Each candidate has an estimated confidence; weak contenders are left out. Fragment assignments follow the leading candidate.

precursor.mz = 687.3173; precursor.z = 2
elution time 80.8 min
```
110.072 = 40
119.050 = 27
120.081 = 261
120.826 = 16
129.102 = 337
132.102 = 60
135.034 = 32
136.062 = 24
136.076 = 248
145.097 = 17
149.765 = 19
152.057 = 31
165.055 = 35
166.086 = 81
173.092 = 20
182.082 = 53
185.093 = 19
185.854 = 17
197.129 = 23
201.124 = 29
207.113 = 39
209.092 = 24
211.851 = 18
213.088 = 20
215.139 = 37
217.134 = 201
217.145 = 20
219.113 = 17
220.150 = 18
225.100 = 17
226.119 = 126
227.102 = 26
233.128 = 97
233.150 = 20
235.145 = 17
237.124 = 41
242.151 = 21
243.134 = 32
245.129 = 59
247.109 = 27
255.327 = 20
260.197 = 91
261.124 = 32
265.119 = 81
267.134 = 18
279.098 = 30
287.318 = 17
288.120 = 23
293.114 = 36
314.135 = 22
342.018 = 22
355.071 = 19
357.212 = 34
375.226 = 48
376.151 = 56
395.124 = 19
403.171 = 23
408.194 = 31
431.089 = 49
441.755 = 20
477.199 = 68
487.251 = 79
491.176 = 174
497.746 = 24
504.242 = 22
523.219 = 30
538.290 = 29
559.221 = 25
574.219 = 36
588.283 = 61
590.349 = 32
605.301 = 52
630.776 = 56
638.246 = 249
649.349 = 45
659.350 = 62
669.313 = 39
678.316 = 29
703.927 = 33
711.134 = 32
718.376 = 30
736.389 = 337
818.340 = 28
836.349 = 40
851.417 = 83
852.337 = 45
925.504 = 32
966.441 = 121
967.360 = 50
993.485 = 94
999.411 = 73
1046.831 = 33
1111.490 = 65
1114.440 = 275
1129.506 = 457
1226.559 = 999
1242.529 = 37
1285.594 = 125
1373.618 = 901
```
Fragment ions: 1226.559 = y10 | 1129.506 = y9 | 736.389 = y6 | 1114.440 = b9 | 120.081 = Imm-F | 638.246 = b5 | 136.076 = Imm-Y | 217.134 = a2 | 491.176 = int. PYDD | 966.441 = y8 | 233.128 = int. PY-28 | 260.197 = y2 | 851.417 = y7 | 265.119 = int. TY | 999.411 = b8 | 477.199 = int. DPTY | 1111.490 = y9-18 | 132.102 = y1 | 245.129 = b2 | 376.151 = int. PYD | 375.226 = y3 | 237.124 = int. TY-28 | 836.349 = b7 | 1242.529 = b10 | 357.212 = y3-18 | 261.124 = int. PY | 408.194 = b3 | 718.376 = y6-18 | 523.219 = b4 | 279.098 = int. YD | 678.316 = precursor-18^2 | 538.290 = y4 | 818.340 = b7-18 | 247.109 = int. TY-18 | 314.135 = int. DPT | 213.088 = int. DP | 185.093 = int. DP-28
What it could be: {"FPYDDPTYDKL": "very high"}
Modified residues: none; Formula: C65H88N12O21; Theoretical neutral mass: 1372.6187 Da; Precursor mass error: +1.0 ppm; Share of listed intensity explained: 58%; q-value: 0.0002; Protein: Protein LTO1 homolog (LTO1, Q8WV07); Location: 92-102; Protein's organism: Homo sapiens; Residues the ladder does not order: P6-T7

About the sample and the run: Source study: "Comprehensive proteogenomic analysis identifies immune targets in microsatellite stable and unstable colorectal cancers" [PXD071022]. Organism: Homo sapiens. Recorded for this sample: material: primary tumor tissue (large intestine); clinical group: colorectal adenocarcinoma; extract: HLA class I peptides (W6/32 immunoprecipitation). These peptides were analyzed without prior protease digestion. Source instrument: Orbitrap Ascend.